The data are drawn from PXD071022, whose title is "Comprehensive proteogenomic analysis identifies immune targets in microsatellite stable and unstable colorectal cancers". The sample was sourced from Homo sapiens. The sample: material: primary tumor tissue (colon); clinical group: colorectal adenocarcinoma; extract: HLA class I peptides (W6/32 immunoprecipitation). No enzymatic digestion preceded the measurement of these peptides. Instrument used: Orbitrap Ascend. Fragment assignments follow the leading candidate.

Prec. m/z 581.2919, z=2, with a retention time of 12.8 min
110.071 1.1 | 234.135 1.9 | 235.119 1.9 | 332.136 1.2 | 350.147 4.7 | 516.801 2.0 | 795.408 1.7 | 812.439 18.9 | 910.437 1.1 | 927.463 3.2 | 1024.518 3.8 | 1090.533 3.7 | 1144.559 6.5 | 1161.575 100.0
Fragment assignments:
812.439: y7
927.463: y8
1024.518: y9
235.119: b2
350.147: b3
795.408: y7-17
910.437: y8-17
332.136: b3-18
1161.575: precursor
110.071: imm. H
Suggested sequence: HPDPERRPSA
Probability correct: 0.90
Modifications: none | Elemental formula: C48H76N18O16 | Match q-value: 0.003 | Protein: Wee1-like protein kinase (WEE1, P30291) | Residues: 551-560 | Protein's organism: Homo sapiens